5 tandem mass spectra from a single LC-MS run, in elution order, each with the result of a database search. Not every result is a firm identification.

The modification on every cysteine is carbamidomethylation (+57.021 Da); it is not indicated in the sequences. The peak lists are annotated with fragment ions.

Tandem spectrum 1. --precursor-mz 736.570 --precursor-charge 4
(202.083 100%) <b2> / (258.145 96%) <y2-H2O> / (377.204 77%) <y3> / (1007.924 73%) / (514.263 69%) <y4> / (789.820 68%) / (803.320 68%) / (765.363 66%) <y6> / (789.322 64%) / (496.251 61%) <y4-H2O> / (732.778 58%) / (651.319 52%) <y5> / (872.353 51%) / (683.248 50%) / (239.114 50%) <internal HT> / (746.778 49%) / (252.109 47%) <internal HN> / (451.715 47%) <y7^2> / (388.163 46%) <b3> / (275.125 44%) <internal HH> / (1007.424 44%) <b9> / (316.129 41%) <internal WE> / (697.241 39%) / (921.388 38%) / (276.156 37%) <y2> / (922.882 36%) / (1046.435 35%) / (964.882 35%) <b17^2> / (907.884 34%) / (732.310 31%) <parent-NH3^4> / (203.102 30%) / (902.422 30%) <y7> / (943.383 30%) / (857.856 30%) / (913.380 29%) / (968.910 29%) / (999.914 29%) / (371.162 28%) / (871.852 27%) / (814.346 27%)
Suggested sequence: SNWEAGNTFTCSVLHEGLHNHHTEK and a calcium ion in place of two protons (+37.947 Da), position not fixed by the fragments, 0.40

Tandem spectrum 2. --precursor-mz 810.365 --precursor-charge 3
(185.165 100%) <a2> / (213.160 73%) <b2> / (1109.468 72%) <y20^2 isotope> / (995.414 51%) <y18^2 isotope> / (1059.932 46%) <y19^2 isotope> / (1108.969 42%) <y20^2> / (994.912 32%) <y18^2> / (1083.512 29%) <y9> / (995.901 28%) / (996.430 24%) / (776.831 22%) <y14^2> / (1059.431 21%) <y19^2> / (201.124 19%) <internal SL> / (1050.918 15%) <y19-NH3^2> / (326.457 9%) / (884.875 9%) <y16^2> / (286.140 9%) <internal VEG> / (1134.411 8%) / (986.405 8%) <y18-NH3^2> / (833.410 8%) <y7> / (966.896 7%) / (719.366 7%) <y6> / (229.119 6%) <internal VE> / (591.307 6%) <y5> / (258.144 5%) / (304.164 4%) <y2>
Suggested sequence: VIVEGYTDSTGSDSYNQSLSER with a sodium ion in place of a proton (+21.982 Da) (unlocalised), 0.40

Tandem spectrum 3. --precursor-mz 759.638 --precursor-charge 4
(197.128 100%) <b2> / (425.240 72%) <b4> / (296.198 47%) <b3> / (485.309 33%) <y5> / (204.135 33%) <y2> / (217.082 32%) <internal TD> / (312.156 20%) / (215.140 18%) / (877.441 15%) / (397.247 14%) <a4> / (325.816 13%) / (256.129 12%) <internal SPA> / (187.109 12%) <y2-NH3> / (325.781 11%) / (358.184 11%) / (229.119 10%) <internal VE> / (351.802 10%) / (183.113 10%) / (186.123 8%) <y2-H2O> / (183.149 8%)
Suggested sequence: [+26.0157]-LGVEIYSVSTDTHFAHAAWHNTSPAIGK, 0.40

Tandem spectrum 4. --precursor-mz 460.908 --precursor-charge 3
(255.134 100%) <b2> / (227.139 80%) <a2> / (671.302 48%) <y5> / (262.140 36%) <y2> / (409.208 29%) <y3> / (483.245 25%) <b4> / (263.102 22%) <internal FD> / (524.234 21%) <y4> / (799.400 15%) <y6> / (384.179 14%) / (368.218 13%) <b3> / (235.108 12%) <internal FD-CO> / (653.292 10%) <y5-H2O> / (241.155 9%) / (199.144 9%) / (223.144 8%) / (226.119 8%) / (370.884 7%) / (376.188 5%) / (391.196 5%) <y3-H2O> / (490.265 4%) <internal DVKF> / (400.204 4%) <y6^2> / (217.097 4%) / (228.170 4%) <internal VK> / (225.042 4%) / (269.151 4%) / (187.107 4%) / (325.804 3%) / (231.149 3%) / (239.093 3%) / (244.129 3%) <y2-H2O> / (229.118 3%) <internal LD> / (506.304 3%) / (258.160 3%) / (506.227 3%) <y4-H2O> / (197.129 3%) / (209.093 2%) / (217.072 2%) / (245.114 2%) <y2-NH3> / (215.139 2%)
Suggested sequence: [+26.0157]-VELDVKFDFDK, 0.90
Order not shown by the fragments: V1-E2, D10-K11

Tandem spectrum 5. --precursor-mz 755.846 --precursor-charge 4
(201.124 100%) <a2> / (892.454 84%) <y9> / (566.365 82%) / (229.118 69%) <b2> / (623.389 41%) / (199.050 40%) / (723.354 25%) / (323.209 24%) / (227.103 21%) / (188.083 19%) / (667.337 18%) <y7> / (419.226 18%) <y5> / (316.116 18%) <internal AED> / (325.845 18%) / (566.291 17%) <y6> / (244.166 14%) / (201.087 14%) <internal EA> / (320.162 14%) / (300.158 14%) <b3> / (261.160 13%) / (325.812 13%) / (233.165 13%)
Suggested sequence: VEAEDLGIYYCWQN[+0.9840]THFPQTFGGGTK via the M+1 peak, 0.40; VEAEDLGIYYCWQ[+0.9840]NTHFPQTFGGGTK via the M+1 peak, 0.10; VEAEDLGIYYCWQNTHFPQTFGGGTK via the M+2 peak, 0.05

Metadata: Enzymatic digestion was performed using trypsin. The measurements used Q Exactive as the mass spectrometer and HCD for fragmentation.